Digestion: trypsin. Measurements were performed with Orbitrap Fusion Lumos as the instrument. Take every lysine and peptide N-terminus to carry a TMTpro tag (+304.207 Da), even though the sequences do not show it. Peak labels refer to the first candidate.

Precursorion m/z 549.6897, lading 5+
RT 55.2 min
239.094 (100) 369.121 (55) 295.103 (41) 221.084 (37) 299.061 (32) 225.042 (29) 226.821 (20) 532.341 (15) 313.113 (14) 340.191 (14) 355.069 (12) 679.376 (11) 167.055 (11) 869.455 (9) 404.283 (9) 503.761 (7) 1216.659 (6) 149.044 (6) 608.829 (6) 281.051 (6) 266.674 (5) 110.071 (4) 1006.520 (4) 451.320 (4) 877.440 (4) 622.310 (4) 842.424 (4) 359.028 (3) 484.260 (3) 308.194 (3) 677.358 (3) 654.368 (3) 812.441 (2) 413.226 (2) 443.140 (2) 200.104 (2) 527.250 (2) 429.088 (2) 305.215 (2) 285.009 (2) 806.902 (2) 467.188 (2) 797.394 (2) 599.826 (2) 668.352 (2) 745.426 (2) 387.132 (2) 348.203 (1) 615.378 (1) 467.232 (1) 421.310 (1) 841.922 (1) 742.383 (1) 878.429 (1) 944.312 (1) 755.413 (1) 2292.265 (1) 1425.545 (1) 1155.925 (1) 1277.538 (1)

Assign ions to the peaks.
110.07 imm. H | 305.22 cleaved tag | 404.28 b1 | 413.23 y3 | 467.23 y4-NH3 | 484.26 y4 | 503.76 y10²⁺ | 532.34 b2 | 599.83 y12-H2O²⁺ | 608.83 y12²⁺ | 615.38 b3-CH4SO | 654.37 y6 | 668.35 y13-H2O²⁺ | 677.36 y13²⁺ | 679.38 b3 | 755.41 y7 | 797.39 y15-H2O²⁺ | 812.44 y8 | 841.92 y16²⁺ | 869.46 y9 | 877.44 y17²⁺ | 1006.52 y10 | 1216.66 y12

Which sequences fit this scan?
VQM(+15.99)LAQAAEEHPLHGGTGIAHTR
Conf.: near certain, 99%

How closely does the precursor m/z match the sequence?
A theoretical m/z of 549.6903 puts the error at -1.0 ppm.

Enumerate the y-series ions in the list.
y3, y4, y6, y7, y8, y9, y10, y12, y13, y16 and y17.

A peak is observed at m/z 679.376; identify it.
The peak at m/z 679.376 belongs to b3, i.e. the first 3 residues (VQM), charge 1+.

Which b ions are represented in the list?
b1, b2 and b3.